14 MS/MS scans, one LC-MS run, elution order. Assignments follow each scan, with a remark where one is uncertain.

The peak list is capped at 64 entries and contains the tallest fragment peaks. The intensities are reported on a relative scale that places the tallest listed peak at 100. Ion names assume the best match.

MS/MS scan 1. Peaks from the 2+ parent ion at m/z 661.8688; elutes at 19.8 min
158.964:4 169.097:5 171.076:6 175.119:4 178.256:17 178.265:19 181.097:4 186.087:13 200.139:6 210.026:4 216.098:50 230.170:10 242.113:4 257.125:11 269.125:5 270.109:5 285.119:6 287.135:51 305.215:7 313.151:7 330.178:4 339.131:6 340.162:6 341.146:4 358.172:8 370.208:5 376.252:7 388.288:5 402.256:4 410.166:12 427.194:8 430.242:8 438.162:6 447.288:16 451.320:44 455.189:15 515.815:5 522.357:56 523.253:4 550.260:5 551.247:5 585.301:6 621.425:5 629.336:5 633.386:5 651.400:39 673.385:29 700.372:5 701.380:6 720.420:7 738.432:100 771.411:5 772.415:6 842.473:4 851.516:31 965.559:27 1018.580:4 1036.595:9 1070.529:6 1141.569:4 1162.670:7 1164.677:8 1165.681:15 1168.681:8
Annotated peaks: y4 738.432, y2 522.357, b3 287.135, b2 216.098, y1 451.320, y3 651.400, y5 851.516, y6 965.559, b5-NH3 455.189, int NA 186.087, int NAA 257.125, y7 1036.595, b4 358.172, tag ion 305.215, y4-H2O 720.420, b6 585.301, b4-H2O 340.162, y3-H2O 633.386, b3-NH3 270.109, b3-H2O 269.125, int AANL 370.208, a4 330.178, y7-H2O 1018.580, b4-NH3 341.146
Candidate peptides: {"TNAANLSEAK[+304.2071]": 0.99}

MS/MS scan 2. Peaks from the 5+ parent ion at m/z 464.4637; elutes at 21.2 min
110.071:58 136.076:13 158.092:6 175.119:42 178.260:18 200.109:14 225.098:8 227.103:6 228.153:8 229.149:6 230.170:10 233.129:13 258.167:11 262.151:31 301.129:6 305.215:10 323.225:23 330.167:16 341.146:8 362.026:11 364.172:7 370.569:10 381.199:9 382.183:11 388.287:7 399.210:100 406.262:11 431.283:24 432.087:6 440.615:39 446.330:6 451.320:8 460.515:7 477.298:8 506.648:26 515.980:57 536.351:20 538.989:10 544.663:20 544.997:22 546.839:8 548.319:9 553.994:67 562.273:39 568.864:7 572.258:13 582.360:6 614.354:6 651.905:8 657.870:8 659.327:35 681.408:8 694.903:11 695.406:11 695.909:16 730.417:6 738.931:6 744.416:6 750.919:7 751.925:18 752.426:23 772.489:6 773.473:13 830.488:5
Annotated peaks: y3 399.210, b9^3 553.994, imm(H) 110.071, b8^3 515.980, y1 175.119, y4 562.273, b6^3 440.615, y5 659.327, y2 262.151, y5^2 330.167, y3^2 200.109, b8^2 773.473, imm(Y) 136.076, y3-NH3 382.183, tag ion 305.215, b4^3 370.569, y3-H2O 381.199, b6-NH3^2 651.905, b3^2 477.298, int PEN 341.146, int HS 225.098, b4-NH3^2 546.839, y1-NH3 158.092, int YH 301.129, int PE 227.103, b9^2 830.488
Candidate peptides: {"[+304.2071]-K[+304.2071]TDRPLPENPYHSR": 0.99}

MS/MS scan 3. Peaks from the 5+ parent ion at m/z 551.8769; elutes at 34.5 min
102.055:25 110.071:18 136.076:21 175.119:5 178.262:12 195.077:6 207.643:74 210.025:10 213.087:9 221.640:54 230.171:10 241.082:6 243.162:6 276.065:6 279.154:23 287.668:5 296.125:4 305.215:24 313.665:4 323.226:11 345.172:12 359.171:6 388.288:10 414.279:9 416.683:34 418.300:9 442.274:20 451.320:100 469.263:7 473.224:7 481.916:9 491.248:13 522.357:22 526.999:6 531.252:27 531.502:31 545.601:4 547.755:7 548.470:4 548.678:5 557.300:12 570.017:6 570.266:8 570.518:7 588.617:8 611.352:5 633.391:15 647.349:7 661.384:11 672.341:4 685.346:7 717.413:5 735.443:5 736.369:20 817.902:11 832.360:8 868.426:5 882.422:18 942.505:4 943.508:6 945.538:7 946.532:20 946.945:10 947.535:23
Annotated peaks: y1 451.320, b1^2 221.640, b4^2 416.683, imm(E) 102.055, tag ion 305.215, b2^2 279.154, y2 522.357, imm(Y) 136.076, b9^2 736.369, b1 442.274, b11^2 882.422, imm(H) 110.071, y3 633.391, b9^3 491.248, b2 557.300, b10^2 817.902, b12^2 946.945, int TE[-18.0106] 213.087, a1 414.279, b11^3 588.617, b4 832.360, b5^2 473.224, b3^2 359.171, int TE[-18.0106]-H2O 195.077, int DC[+57.0215] 276.065, y4-NH3 717.413, b8^2 672.341, b10^3 545.601, precursor-NH3^5 548.470
Candidate peptides: {"[+304.2071]-HDC[+57.0215]DLLREQYEEETE[-18.0106]AK[+304.2071]": 0.55, "[+304.2071]-HDC[+57.0215]DLLREQYEEET[-18.0106]EAK[+304.2071]": 0.20, "[+304.2071]-HDC[+57.0215]DLLREQYEEE[-18.0106]TEAK[+304.2071]": 0.10}
Same sequence; the site is what is uncertain.

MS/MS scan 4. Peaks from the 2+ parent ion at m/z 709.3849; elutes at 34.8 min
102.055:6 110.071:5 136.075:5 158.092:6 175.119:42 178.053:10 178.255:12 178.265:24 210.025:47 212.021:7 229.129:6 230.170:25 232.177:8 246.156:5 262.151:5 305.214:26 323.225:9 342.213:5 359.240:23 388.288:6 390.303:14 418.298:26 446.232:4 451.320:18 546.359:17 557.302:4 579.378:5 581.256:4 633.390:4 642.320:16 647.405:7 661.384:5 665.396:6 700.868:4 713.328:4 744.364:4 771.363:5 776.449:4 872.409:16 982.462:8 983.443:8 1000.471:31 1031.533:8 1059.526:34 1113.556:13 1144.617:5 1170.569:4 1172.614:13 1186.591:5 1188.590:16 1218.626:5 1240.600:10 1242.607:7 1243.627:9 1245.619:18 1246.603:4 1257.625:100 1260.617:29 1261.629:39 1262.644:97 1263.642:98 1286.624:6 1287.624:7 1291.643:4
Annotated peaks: y1 175.119, b7 1059.526, y9 1000.471, b1 418.298, tag ion 305.214, y3 359.240, b2 546.359, y6 642.320, y8 872.409, a1 390.303, b8 1172.614, y9-H2O 982.462, a7 1031.533, y9-NH3 983.443, b3 647.405, y1-NH3 158.092, y2-NH3 229.129, imm(E) 102.055, y7 771.363, y3-NH3 342.213, a8 1144.617, y2 246.156, b4 776.449, precursor-NH3^2 700.868
Candidate peptides: {"[+304.2071]-LQTEN[-17.0265]GELAR": 0.70}

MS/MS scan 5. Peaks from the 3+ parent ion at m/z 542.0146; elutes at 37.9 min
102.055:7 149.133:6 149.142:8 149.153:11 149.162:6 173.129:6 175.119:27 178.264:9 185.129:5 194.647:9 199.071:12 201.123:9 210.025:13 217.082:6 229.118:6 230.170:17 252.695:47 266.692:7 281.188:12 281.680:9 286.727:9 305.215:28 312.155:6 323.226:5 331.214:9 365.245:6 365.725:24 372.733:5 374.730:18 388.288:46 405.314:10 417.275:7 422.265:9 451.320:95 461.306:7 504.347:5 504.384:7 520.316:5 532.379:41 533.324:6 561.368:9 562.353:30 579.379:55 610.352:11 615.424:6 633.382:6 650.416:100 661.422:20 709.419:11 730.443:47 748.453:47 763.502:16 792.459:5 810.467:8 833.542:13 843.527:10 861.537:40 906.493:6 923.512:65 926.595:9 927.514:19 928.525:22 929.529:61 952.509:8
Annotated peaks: y3 650.416, y1 451.320, y2 579.379, b4-H2O 730.443, b4 748.453, b2 532.379, b5 861.537, y2-NH3 562.353, tag ion 305.215, b4-H2O^2 365.725, b3 661.422, b4^2 374.730, y4 763.502, a5 833.542, int ES-H2O 199.071, a1 405.314, b5-H2O 843.527, int SL 201.123, y2-NH3^2 281.680, y2-H2O 561.368, b3^2 331.214, b5-H2O^2 422.265, a2 504.384, imm(E) 102.055, b2^2 266.692, int VE 229.118, int SL-CO 173.129, int ES 217.082, int IA 185.129
Candidate peptides: {"K[+304.2071]VESLIAQK[+304.2071]": 0.90}

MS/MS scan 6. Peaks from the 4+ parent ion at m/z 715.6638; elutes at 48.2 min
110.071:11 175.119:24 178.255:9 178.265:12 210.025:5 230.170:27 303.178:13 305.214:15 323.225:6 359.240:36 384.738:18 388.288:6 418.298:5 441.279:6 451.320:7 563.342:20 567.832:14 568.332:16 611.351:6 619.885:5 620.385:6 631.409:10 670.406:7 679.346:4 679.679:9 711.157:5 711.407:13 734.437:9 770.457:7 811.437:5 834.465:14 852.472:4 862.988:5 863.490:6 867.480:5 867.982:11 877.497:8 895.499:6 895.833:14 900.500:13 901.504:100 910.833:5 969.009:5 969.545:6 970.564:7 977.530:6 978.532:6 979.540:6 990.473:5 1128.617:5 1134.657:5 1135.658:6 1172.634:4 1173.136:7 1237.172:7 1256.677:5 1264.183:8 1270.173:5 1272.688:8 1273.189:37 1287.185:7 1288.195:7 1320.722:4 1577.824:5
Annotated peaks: y3 359.240, y1 175.119, b5^2 563.342, y7^2+i 568.332, tag ion 305.214, b17^3+i 895.833, y7^2 567.832, precursor-NH3^4+i 711.407, y13^2+i 867.982, b8^2 734.437, b7^2 670.406, b17^3 895.499, b11^2+i 863.490, y7+i 1135.658, b6^2+i 620.385, b6^2 619.885, precursor-NH3^4 711.157, b11^2 862.988, y7 1134.657, y13^2 867.480, y9 1320.722
Candidate peptides: {"[+304.2071]-SK[+304.2071]VSDLTQAAN[+0.9840]K[+304.2071]NNDALR via the M+1 peak": 0.85}

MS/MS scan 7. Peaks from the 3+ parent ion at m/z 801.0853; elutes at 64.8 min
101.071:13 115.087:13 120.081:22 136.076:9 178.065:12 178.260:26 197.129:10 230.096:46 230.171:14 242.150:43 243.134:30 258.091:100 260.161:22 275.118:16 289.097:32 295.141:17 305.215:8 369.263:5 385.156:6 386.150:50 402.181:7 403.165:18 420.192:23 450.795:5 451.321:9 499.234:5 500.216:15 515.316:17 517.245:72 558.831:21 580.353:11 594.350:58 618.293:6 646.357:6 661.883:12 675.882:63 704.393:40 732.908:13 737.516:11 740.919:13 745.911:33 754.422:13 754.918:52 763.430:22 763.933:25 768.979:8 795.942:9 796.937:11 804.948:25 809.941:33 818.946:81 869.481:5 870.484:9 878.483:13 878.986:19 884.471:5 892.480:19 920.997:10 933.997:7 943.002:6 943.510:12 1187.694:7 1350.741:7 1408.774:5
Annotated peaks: int PC[+57.0215] 258.091, b9^2 818.946, y4 517.245, b6^2 675.882, b5^2 594.350, b8^2 754.918, int PC[+57.0215]Q 386.150, int PC[+57.0215]-CO 230.096, y2-H2O 242.150, b7^2 704.393, b9-H2O^2 809.941, b8-H2O^2 745.911, int C[+57.0215]Q 289.097, y2-NH3 243.134, y3 420.192, y2 260.161, imm(F) 120.081, b4^2 558.831, b10^2 892.480, y3-NH3 403.165, b3^2 515.316, y4-NH3 500.216, imm(Q) 101.071, b11^2+i 943.510, b1 737.516, imm(Y) 136.076, tag ion 305.215, b11-H2O^2 933.997, y3-H2O 402.181, b5 1187.694, b11^2 943.002, y5 618.293, b1^2 369.263, b2^2 450.795, y4-H2O 499.234
Candidate peptides: {"[+304.2071]-K[+304.2071]YESAYGTQFTPC[+57.0215]QL": 0.99}

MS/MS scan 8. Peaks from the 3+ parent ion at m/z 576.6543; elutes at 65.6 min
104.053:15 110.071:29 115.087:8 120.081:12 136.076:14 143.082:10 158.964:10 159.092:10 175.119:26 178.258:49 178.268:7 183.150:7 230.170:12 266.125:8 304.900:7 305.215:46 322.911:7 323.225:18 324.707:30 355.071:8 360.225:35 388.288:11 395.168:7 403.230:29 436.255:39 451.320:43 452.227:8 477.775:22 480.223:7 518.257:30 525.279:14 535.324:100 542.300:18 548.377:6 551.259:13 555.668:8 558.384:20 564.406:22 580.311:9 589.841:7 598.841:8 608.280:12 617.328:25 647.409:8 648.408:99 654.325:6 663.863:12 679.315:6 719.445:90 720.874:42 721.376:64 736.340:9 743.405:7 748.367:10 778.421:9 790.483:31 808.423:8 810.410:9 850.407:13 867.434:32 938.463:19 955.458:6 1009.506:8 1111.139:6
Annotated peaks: b2 535.324, b3 648.408, b4 719.445, tag ion 305.215, b1 436.255, y8 867.434, b5 790.483, imm(H) 110.071, y9 938.463, imm(M) 104.053, y4 525.279, y8-NH3 850.407, y7 810.410, y10 1009.506, int EHQ 395.168, y5 654.325
Candidate peptides: {"[+304.2071]-MVLAAAGGVEHQQL": 0.99}

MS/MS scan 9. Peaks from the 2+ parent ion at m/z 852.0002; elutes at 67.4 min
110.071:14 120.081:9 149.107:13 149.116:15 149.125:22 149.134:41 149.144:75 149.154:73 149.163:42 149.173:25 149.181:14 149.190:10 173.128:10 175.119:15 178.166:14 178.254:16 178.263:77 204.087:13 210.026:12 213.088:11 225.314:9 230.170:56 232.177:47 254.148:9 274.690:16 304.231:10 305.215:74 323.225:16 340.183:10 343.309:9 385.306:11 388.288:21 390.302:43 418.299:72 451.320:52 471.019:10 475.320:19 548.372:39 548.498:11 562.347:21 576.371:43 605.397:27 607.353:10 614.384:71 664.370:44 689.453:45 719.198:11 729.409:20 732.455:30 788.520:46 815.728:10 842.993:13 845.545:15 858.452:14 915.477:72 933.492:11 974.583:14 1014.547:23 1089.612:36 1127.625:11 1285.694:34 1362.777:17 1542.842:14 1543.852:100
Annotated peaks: tag ion 305.215, y5 915.477, b1 418.299, y2 614.384, b5 788.520, b4 689.453, b3 576.371, a1 390.302, a3 548.372, b8 1089.612, y9 1285.694, y6 1014.547, y3 729.409, b2 475.320, b6 845.545, b7 974.583, y4 858.452, precursor-H2O^2 842.993, y7 1127.625
Candidate peptides: {"[+304.2071]-IGTLVGEDK[+304.2071]Y": 0.99}

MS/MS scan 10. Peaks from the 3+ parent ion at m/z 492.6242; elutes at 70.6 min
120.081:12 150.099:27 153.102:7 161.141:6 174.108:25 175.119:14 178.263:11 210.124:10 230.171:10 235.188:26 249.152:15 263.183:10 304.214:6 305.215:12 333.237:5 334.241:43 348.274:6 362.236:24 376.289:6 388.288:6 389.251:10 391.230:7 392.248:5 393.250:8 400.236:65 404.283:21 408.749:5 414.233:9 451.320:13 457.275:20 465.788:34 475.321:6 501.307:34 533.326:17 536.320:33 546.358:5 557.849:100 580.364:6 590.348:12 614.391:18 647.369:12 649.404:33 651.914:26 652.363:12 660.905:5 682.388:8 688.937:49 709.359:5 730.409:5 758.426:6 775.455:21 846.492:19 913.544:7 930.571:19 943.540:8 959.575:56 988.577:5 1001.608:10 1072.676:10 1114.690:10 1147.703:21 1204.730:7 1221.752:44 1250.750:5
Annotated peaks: y5 649.404, y4 536.320, b1 404.283, b2 533.326, y1 175.119, tag ion 305.215, b4 647.369, imm(F) 120.081, b3 590.348, y3 389.251, y9 943.540, a1 376.289, b5 730.409
Candidate peptides: {"[+304.2071]-VEGGT[-18.0106]PLFTLR": 0.90}

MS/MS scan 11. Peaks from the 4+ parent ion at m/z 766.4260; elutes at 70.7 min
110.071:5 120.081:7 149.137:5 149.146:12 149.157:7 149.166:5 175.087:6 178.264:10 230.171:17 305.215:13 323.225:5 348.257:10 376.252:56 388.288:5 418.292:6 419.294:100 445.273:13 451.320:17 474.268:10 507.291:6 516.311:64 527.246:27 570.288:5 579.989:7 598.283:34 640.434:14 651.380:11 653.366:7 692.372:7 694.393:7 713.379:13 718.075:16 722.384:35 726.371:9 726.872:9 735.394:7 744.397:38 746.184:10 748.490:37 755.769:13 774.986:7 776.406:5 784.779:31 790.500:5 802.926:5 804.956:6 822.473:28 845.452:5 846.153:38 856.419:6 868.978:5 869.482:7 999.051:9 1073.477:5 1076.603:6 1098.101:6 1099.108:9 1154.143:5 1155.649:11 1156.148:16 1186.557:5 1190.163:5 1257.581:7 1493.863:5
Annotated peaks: b1 376.252, y18^3 846.153, y4 748.490, b3 598.283, y16^3 784.779, y17^3 822.473, b2 527.246, y1 451.320, y14^3 718.075, y6^2 640.434, y15^3 755.769, tag ion 305.215, y12^3 651.380, a1 348.257, y13^3 694.393, y9^2 774.986, y14^2 1076.603, a3 570.288
Candidate peptides: {"[+304.2071]-AC[+47.9847]ALSIAESC[+57.0215]RPGDK[+304.2071]VPSIK[+304.2071]": 0.90}

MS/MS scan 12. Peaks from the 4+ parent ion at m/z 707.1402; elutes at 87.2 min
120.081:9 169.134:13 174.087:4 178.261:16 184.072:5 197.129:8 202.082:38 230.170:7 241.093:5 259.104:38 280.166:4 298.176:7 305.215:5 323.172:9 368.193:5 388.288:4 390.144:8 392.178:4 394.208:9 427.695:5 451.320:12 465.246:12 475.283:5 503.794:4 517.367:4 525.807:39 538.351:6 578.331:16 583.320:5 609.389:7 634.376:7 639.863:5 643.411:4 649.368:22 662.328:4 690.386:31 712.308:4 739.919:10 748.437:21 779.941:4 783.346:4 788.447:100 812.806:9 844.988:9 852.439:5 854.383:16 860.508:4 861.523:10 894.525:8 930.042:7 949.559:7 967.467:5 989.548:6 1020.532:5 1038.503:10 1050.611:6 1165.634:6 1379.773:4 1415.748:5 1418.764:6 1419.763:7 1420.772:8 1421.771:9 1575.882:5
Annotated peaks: y11^2 788.447, y6^2 525.807, b2 202.082, b3 259.104, y9^2 690.386, b10 854.383, int PV-CO 169.134, int PPGAAA 465.246, y1 451.320, y10^2 739.919, b12 1038.503, y21^3 812.806, y12^2 844.988, int PPGA 323.172, int PPGAA 394.208, y13^2 894.525, int PV 197.129, b4 390.144, int PVT 298.176, y5 949.559, y14^2 930.042, y7 1165.634, y6 1050.611, y8^2 639.863, tag ion 305.215, int PGAAA 368.193, y7^2 583.320, b3-H2O 241.093, b2-H2O 184.072, y5^2 475.283, y11 1575.882, b11 967.467, y9 1379.773, a2 174.087, y11-NH3^2 779.941, b8 712.308, b9 783.346, int PVT-H2O 280.166
Candidate peptides: {"NSGMPPGAAAIAVLPVTLDTPMNRK[+304.2071]": 0.99}

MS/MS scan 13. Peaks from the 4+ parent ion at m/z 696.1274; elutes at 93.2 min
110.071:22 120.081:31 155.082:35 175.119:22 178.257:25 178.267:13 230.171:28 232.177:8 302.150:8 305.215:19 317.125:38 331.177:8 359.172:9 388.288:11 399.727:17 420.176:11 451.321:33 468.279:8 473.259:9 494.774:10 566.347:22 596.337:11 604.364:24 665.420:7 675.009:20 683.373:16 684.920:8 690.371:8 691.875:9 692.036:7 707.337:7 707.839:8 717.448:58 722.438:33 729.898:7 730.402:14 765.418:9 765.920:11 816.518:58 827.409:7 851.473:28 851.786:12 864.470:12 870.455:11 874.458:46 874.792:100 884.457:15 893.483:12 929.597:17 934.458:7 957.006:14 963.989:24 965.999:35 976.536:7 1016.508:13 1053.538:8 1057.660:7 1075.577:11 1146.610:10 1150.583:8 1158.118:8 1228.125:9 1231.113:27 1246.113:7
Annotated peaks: y1 451.321, imm(F) 120.081, tag ion 305.215, b4 683.373, b7 1016.508, b3 596.337, precursor-NH3^4 691.875, y6^2 684.920, b1 468.279, y11^2 976.536
Candidate peptides: {"[+304.2071]-YGASFGEFIDK[+304.2071]LNEEK[+304.2071] + a sodium ion in place of a proton (+21.982 Da) (site open)": 0.40}

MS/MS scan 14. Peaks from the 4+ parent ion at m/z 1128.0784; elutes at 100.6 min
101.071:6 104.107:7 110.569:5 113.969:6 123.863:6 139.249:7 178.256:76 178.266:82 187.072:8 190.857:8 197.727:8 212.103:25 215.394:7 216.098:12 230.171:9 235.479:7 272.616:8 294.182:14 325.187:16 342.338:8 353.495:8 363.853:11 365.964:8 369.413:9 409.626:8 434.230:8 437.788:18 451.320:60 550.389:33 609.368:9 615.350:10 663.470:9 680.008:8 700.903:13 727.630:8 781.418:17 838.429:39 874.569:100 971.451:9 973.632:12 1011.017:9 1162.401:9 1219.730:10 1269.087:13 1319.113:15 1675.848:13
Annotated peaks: y5 874.569, y1 451.320, b11^2 838.429, y2 550.389, y5^2 437.788, int PVQ 325.187, b20^2 1319.113, b9^2 700.903, b11 1675.848, y6 973.632, y3 663.470, imm(Q) 101.071
Candidate peptides: {"[+304.2071]-QTRPVQSWLC[+57.0215]DPDAM[+15.9949]EQ[+0.9840]GDTPLTMLQSQVPNIVK[+304.2071] via the M+1 peak": 0.15, "[+304.2071]-QTRPVQSWLC[+57.0215]DPDAMEQGDTPLTM[+15.9949]LQSQVPNIVK[+304.2071] via the M+2 peak": 0.15, "[+304.2071]-QTRPVQSWLC[+57.0215]DPDAM[+15.9949]EQGDTPLTMLQSQVPNIVK[+304.2071] via the M+2 peak": 0.15}

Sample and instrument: Species of origin: Mus musculus. The proteins had been digested by trypsin. MS2 spectra: HCD, acquired on Orbitrap Fusion Lumos.